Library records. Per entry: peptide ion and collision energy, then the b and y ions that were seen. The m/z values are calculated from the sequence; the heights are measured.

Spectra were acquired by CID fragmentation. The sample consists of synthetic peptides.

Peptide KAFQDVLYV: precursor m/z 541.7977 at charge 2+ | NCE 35
281.150  46 y2
347.208  2 b3
394.234  9 y3
401.727  6 b7++
475.266  8 b4
483.258  100 b8++
493.302  2 y4
590.293  2 b5
608.329  3 y5
689.362  16 b6
736.388  1 y6
802.446  90 b7
965.509  48 b8

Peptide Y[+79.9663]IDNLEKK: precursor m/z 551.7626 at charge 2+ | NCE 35
275.208  20 y2
357.121  28 b2
373.706  4 y6++
404.250  15 y3
430.248  13 y7++
472.148  9 b3
478.710  2 b7++
517.334  12 y4
586.191  8 b4
631.377  38 y5
699.275  19 b5
746.404  100 y6
828.318  20 b6
859.488  3 y7
956.412  18 b7

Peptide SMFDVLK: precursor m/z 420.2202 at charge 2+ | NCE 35
219.080  23 b2
359.265  1 y3
366.148  1 b3
376.704  2 y6++
474.292  4 y4
621.361  100 y5
693.328  2 b6
752.401  1 y6

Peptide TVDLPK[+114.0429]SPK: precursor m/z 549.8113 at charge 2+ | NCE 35
201.123  18 b2
244.166  3 y2
316.150  38 b3
331.198  11 y3
335.698  10 y5++
392.240  2 y6++
429.234  16 b4
449.753  18 y7++
499.287  3 y8++
526.287  1 b5
573.336  3 y4
670.388  100 y5
768.425  8 b6
783.472  15 y6
855.457  2 b7
898.499  74 y7

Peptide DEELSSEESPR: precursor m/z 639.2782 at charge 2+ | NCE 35
245.077  20 b2
272.172  28 y2
309.148  2 y5++
352.664  3 y6++
359.204  47 y3
374.119  45 b3
396.180  2 y7++
452.722  4 y8++
487.203  44 b4
488.246  26 y4
517.243  25 y9++
574.235  41 b5
581.765  50 y10++
617.289  87 y5
661.268  2 b6
704.321  54 y6
790.310  8 b7
791.353  100 y7
904.437  35 y8
919.353  30 b8
1006.385  21 b9
1033.480  19 y9
1103.438  18 b10
1162.522  2 y10